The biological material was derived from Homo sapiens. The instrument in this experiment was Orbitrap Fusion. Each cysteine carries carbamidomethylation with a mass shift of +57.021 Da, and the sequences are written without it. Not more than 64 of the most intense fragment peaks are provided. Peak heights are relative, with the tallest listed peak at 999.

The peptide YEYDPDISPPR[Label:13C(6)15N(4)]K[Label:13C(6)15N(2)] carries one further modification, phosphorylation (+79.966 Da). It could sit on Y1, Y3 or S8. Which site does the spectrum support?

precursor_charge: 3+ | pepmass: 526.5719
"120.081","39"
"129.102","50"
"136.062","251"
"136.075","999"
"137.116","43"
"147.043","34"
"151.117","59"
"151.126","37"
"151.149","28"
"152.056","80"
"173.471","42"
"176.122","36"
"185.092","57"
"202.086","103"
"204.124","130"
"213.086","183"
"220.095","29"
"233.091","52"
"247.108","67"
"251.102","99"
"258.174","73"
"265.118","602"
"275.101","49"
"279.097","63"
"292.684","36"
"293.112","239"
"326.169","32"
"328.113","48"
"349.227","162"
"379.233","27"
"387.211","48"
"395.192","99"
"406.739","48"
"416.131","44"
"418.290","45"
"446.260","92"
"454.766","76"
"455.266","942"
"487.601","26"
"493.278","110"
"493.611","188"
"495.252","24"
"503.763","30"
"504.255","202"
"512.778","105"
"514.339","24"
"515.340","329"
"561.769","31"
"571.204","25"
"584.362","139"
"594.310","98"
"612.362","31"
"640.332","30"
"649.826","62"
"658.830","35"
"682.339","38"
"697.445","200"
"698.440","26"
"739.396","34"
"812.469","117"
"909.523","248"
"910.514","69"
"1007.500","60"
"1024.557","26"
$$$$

Modification site S8, peptide YEYDPDIS[Phospho]PPR[Label:13C(6)15N(4)]K[Label:13C(6)15N(2)]. The assignment to S8 agrees with y_8++ at 504.255, y_5 at 682.339 and y_8 at 1007.500, while the assignment to Y3 does not. Compatible with b_2 at 293.112, y_8++ at 504.255 and y_8 at 1007.500: S8. Not compatible: Y1.

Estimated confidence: 99%
Annotated peaks:
ion	m/z
immonium Y	136.08
y_1-H2O	137.12
int DP-CO	185.09
int DP	213.09
int YD-CO	251.10
y_4++	258.17
a_2	265.12
b_2-H2O	275.10
int YD	279.10
y_5-H3PO4++	292.68
b_2	293.11
int PDI	326.17
int DPD	328.11
y_6-H3PO4++	349.23
y_7-H3PO4++	406.74
y_3	418.29
y_8-H3PO4++	455.27
y_8-H2O++	495.25
y_8++	504.26
y_9-H3PO4++	512.78
y_4	515.34
y_9++	561.77
b_4	571.20
y_5-H3PO4	584.36
y_10-H3PO4++	594.31
y_11-H3PO4++	658.83
y_5	682.34
y_6-H3PO4	697.45
y_6-H3PO4 iso1	698.44
y_7-H3PO4	812.47
y_8-H3PO4	909.52
y_8-H3PO4 iso1	910.51
y_8	1007.50
y_9-H3PO4	1024.56